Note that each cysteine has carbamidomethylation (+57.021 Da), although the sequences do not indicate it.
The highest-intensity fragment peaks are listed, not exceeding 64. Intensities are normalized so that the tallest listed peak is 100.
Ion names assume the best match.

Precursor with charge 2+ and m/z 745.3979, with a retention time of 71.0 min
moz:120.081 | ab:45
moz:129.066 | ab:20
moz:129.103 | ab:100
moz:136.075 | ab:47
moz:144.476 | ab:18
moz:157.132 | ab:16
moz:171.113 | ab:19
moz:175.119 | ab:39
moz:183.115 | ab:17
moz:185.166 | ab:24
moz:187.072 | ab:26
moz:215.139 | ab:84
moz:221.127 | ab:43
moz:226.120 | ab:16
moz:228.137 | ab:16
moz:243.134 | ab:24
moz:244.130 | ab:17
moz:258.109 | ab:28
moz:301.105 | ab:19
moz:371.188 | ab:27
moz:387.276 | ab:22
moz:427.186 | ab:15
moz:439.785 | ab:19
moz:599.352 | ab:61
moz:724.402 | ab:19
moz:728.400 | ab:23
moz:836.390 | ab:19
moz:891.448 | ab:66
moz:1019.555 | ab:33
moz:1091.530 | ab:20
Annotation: 136.075 imm(Y), 175.119 y1, 215.139 a2, 243.134 b2, 244.130 DK internal, 387.276 y3, 599.352 b5, 728.400 y6, 891.448 b7, 1019.555 y8
Best candidate: EILDKYEPDVIR
Match probability: 99%
Other contenders: none close
PTMs: none; Chemical formula: C67H108N16O22; Error: -0.8 ppm; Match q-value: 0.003; Order taken from the database: E1-I2, L3-D4, P8-D9, V10-I11

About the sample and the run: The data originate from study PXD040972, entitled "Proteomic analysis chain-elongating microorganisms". Conditions of this sample: organism: Clostridium kluyveri-dominated enrichment culture; material: cell pellet; medium: mineral medium. Peptides were produced with trypsin as the protease. Acquisition details: instrument Q Exactive, fragmentation HCD.